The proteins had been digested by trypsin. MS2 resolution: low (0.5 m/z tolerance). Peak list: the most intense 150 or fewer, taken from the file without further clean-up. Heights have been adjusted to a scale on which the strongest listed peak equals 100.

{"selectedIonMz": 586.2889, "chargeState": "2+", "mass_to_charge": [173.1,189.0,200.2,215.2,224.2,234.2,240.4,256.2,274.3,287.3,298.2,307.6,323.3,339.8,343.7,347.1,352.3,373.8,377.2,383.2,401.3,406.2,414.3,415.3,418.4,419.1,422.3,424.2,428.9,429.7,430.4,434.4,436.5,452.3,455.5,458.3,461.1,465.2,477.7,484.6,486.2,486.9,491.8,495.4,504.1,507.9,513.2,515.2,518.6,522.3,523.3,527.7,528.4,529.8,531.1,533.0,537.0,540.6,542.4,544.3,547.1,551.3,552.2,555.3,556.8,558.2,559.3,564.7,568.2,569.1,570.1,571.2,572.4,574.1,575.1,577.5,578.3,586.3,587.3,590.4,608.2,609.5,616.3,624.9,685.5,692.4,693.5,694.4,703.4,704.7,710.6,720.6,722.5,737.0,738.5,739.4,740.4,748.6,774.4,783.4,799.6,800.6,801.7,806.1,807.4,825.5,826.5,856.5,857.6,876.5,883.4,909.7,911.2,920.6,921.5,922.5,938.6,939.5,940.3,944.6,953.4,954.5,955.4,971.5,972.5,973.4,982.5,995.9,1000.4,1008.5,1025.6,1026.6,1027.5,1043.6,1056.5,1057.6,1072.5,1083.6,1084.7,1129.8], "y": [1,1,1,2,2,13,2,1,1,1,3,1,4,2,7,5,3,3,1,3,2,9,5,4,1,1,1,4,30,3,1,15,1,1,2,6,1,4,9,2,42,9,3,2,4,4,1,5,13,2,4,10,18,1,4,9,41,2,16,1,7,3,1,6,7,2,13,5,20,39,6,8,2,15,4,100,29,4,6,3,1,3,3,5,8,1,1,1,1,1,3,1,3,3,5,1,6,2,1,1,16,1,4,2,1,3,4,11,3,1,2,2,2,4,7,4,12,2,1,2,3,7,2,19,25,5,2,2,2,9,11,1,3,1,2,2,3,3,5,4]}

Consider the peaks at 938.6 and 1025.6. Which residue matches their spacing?
The distance between the peaks is 87.0, which fits the residue mass of serine (S), 87.0.

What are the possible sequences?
{"VTDGNNHSLSK": "99%"}

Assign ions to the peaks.
m/z 234.2: y2
m/z 298.2: b3-H2O
m/z 428.9: y8++
m/z 434.4: y4
m/z 486.2: y9++
m/z 537.0: y10++
m/z 577.5: prec-H2O++
m/z 578.3: prec-NH3++
m/z 685.5: y6
m/z 738.5: b7
m/z 739.4: b7 isotope
m/z 799.6: y7
m/z 800.6: y7 isotope
m/z 825.5: b8
m/z 856.5: y8
m/z 857.6: y8 isotope
m/z 920.6: b9-H2O
m/z 921.5: b9-NH3
m/z 922.5: b9-NH3 isotope
m/z 938.6: b9
m/z 939.5: b9 isotope
m/z 954.5: y9-NH3
m/z 955.4: y9-NH3 isotope
m/z 971.5: y9
m/z 1008.5: b10-NH3
m/z 1025.6: b10
m/z 1026.6: b10 isotope
m/z 1072.5: y10

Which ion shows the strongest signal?
The signal at m/z 577.5 is annotated prec-H2O++: the whole peptide after loss of water.